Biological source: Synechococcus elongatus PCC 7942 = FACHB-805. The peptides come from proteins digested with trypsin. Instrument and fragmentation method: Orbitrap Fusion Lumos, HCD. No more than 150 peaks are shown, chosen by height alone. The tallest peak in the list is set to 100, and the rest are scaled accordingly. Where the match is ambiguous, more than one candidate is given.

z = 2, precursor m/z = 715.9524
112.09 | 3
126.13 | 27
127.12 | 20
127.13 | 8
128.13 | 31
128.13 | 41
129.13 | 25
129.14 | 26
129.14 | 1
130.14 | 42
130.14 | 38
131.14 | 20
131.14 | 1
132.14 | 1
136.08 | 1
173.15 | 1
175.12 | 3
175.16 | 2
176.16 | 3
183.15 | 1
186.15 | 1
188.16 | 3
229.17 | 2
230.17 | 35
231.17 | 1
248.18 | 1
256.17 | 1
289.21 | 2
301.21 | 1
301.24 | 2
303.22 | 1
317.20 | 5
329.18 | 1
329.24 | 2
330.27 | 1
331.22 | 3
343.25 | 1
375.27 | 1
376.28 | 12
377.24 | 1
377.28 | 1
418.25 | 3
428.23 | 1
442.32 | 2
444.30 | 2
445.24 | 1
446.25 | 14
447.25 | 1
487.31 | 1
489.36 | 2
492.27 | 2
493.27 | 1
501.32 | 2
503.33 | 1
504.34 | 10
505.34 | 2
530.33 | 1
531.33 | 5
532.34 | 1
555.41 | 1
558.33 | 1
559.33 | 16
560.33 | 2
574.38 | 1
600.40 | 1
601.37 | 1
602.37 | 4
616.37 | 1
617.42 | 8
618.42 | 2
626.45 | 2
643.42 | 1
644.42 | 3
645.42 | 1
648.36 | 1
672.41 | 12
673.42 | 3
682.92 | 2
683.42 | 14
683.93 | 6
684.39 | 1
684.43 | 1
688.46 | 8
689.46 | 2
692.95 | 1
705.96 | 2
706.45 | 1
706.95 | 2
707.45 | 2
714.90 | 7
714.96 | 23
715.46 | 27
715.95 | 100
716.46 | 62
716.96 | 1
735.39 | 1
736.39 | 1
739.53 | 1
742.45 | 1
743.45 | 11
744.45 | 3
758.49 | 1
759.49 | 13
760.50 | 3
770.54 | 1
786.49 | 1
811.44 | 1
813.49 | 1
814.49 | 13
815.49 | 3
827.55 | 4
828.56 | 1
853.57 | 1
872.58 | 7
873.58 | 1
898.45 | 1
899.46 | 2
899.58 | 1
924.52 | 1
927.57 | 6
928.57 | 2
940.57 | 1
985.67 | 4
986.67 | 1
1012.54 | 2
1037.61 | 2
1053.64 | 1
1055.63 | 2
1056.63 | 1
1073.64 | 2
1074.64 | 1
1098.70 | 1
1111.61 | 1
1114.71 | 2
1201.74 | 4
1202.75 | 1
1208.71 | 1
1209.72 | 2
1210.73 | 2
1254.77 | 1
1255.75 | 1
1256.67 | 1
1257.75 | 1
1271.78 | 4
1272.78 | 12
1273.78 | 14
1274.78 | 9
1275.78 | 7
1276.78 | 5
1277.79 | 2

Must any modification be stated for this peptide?
Yes. The peptide carries the following: a TMT 6/10/11-plex tag on the N-terminus and a TMT 6/10/11-plex tag on K9.

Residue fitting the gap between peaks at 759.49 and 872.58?
The distance between the peaks is 113.09, which fits the residue mass of leucine or isoleucine (L/I), 113.08.

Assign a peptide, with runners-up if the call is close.
[TMT6plex]-SELIAAIQK[TMT6plex], probability 0.99

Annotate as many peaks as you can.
{"376.28": "y1", "504.34": "y2", "617.42": "y3", "688.46": "y4", "759.49": "y5", "872.58": "y6", "985.67": "y7", "1114.71": "y8", "317.20": "b1", "446.25": "b2", "559.33": "b3", "672.41": "b4", "743.45": "b5", "814.49": "b6", "927.57": "b7", "1055.63": "b8", "487.31": "y2-NH3", "600.40": "y3-NH3", "428.23": "b2-H2O", "289.21": "a1", "418.25": "a2", "531.33": "a3", "644.42": "a4", "715.46": "a5", "786.49": "a6", "899.58": "a7", "706.95": "precursor-H2O 2+", "715.95": "precursor 2+", "256.17": "internal-IAA", "230.17": "cleaved tag", "126.13": "reporter ion", "127.12": "reporter ion", "127.13": "reporter ion", "128.13": "reporter ion", "128.13": "reporter ion", "129.13": "reporter ion", "129.14": "reporter ion", "129.14": "reporter ion", "130.14": "reporter ion", "130.14": "reporter ion", "131.14": "reporter ion", "131.14": "reporter ion", "132.14": "reporter ion isotope", "231.17": "cleaved tag isotope", "377.28": "y1 isotope", "447.25": "b2 isotope", "505.34": "y2 isotope", "532.34": "a3 isotope", "560.33": "b3 isotope", "618.42": "y3 isotope", "645.42": "a4 isotope", "673.42": "b4 isotope", "689.46": "y4 isotope", "707.45": "precursor-H2O 2+ isotope", "716.46": "precursor 2+ isotope", "716.96": "precursor 2+ 2nd isotope", "744.45": "b5 isotope", "760.50": "y5 isotope", "815.49": "b6 isotope", "873.58": "y6 isotope", "928.57": "b7 isotope", "986.67": "y7 isotope", "1056.63": "b8 isotope"}

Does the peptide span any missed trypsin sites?
No site was missed.

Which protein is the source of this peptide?
Rho termination factor-like N-terminal domain-containing protein (Synpcc7942_0971, Q31PL8), residues 70 to 78 (not unique: other genes encoding it, 1).